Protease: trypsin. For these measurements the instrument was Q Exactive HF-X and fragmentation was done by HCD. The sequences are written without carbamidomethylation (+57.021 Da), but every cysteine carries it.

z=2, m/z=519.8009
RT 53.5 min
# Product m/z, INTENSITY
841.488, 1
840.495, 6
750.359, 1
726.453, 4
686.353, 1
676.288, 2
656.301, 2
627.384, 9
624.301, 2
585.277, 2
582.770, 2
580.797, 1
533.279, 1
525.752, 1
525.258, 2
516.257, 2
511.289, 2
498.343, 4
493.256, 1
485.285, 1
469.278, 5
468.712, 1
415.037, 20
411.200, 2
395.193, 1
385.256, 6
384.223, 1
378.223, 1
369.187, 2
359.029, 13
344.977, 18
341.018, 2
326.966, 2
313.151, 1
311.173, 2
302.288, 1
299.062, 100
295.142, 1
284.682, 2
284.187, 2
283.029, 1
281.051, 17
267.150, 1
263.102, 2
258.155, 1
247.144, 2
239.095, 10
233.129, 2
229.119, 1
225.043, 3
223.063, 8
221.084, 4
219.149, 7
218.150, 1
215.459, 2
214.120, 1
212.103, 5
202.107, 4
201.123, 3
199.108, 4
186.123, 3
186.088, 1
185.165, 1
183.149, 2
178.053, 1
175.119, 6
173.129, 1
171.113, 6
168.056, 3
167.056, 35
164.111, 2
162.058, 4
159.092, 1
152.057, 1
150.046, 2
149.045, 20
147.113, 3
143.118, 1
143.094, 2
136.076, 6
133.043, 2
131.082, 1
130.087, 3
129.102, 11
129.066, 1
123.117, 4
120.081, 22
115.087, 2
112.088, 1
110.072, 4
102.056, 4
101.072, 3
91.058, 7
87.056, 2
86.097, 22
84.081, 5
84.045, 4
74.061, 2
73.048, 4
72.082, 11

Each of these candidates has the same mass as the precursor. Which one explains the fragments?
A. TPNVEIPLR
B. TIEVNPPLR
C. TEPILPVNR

Select A (TPNVEIPLR). Matched ions (b and y): 9 for A, 3 for B and 3 for C.

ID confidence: confident
Marked peaks: 175.119 y1, 385.256 y3, 498.343 y4, 627.384 y5, 726.453 y6, 840.495 y7, 469.278 y8++, 199.108 b2, 313.151 b3, 295.142 b3-H2O, 395.193 b4-NH3, 74.061 a1, 171.113 a2, 511.289 prec-NH3++, 72.082 imm V, 84.045 imm E-H2O, 86.097 imm L/I, 87.056 imm N, 102.056 imm E, 112.088 imm R-NH3